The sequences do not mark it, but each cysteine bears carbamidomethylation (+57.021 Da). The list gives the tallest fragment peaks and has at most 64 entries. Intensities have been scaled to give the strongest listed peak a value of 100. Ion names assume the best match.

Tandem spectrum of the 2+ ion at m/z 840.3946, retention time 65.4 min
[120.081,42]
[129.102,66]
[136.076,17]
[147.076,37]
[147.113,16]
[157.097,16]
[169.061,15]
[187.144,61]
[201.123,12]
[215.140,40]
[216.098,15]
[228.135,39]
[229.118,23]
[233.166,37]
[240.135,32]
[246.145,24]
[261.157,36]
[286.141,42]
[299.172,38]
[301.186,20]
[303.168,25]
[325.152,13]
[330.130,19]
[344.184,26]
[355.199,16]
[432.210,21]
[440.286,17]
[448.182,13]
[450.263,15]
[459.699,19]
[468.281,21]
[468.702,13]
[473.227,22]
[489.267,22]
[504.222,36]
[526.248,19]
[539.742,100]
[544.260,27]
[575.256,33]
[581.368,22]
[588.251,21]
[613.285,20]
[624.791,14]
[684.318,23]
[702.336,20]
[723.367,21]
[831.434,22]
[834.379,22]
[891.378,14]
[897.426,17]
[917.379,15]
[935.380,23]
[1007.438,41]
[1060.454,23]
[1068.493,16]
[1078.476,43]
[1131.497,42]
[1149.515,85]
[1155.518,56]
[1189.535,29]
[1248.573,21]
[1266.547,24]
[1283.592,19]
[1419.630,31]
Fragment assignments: y2 +GA = 147.08, y3 +V = 246.15, y4 +G = 303.17, y5 +E = 432.21, b2 +TL = 215.14, b3 +E = 344.18, b4 +E = 473.23, b5 +A = 544.26, b7 +SA = 702.34, b10 +SM[+15.9949]A = 1007.44, b11 +A = 1078.48, b12 +A = 1149.52, b13 +V = 1248.57, y3-H2O = 228.14, y14-H2O = 1189.54, b5-H2O = 526.25, b6-H2O = 613.29, b7-H2O = 684.32, b11-H2O = 1060.45, b12-H2O = 1131.50, a2 = 187.14, internal VEG = 286.14, internal EEA = 330.13
Interpretation: TLEEASASM[+15.9949]AAAVEGVGA (prob. 0.99)
Mods: oxidation on M9; Molecular formula: C68H114N18O29S; Share of listed intensity explained: 42%; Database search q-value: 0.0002; From protein: Translation initiation factor IF-2, chloroplastic (KIW84_010146, A0A9D4YJ53); Location: 1005-1022; Precursor neutral mass: 1678.775 Da

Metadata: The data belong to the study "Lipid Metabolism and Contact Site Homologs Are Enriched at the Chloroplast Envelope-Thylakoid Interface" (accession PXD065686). In terms of species, the sample is from Lathyrus oleraceus. Sample conditions: material: chloroplast membrane fraction; extract: sucrose gradient membrane fraction, in-gel tryptic digest. The enzyme used for digestion was trypsin. The instrument used was Orbitrap Eclipse.